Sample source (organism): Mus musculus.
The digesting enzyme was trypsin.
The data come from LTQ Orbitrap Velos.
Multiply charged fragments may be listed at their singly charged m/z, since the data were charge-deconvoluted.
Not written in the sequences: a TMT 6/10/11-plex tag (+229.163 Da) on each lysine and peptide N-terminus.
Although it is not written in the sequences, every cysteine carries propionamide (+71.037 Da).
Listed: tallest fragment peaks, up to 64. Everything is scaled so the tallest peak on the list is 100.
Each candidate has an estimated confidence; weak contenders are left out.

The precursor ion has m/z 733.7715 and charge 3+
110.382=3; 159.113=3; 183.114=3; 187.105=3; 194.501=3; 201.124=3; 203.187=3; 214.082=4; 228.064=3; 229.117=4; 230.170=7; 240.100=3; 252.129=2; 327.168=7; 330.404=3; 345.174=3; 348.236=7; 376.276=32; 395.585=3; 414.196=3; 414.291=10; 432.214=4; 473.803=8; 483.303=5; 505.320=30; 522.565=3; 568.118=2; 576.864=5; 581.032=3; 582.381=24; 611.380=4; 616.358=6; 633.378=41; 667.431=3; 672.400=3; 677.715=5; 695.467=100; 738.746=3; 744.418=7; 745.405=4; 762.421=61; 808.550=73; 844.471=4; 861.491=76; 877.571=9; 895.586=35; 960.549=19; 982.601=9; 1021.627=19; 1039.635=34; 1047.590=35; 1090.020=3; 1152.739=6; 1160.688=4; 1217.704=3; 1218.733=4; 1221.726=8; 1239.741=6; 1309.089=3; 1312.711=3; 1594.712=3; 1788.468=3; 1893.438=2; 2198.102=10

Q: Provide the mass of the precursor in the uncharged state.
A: Neutral mass = 3 × (m/z − 1.00728) = 2198.293 Da.

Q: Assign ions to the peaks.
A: [(376.276, "y1 +K"), (505.320, "y2 +E"), (633.378, "y3 +Q"), (762.421, "y4 +E"), (861.491, "y5 +V"), (960.549, "y6 +V"), (1047.590, "y7 +S"), (1160.688, "y8 +I"), (1217.704, "y9 +G"), (414.291, "b2 +IA"), (582.381, "b4 +PA"), (695.467, "b5 +L"), (808.550, "b6 +I"), (895.586, "b7 +S"), (1039.635, "b9 +SG"), (1239.741, "b11 +IS"), (616.358, "y3-NH3"), (744.418, "y4-H2O"), (844.471, "y5-NH3"), (877.571, "b7-H2O"), (1021.627, "b9-H2O"), (183.114, "internal IS-H2O"), (201.124, "internal IS"), (229.117, "internal VE"), (345.174, "internal ISSG"), (230.170, "cleaved tag")]

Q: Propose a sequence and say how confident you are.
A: IAPALISSGISVVEQEK, 0.99

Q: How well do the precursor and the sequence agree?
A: The error is 0.0 ppm relative to the theoretical m/z of 733.7715.

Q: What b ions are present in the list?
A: b2, b4, b5, b6, b7, b9 and b11.

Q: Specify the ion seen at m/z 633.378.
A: Peak at m/z 633.378, assigned y3: the last 3 residues (QEK), charge 1+.

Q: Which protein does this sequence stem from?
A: Gamma-enolase (Eno2, P17183), residues 73 to 89.